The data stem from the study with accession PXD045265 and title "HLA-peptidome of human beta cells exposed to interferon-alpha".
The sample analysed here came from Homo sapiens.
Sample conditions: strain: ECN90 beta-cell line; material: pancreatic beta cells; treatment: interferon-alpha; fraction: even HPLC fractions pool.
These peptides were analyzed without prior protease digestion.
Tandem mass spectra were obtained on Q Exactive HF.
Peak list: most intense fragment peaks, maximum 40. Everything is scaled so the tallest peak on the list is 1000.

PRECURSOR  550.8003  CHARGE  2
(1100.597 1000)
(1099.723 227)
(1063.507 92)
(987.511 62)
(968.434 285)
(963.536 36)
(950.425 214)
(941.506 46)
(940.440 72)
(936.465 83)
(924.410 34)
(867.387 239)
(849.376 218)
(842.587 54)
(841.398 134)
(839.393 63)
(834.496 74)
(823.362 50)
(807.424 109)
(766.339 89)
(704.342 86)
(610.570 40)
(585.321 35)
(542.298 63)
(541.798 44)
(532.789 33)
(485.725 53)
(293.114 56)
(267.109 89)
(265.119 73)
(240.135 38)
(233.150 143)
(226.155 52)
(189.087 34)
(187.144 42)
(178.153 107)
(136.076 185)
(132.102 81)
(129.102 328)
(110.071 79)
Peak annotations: 132.102 -> y1, 233.150 -> y2, 834.496 -> y8, 963.536 -> y9, 267.109 -> b2, 541.798 -> prec-H2O^2, 1100.597 -> prec, 110.071 -> H immonium
Rank 1: HESVSKISTI
Confidence: 0.90
Modified residues: none
Chemical formula: C47H81N13O17
Mass error: -1.2 ppm
Share of listed intensity explained: 32%
Species: Homo sapiens
Precursor neutral mass: 1099.586 Da
Stretches of unproven order: S3-S8
Apparently also in the isolation window: YEERSTTTI [z=2] - 293.114 -> b2, 766.339 -> b6, 807.424 -> y7, 867.387 -> b7, 936.465 -> y8, 968.434 -> b8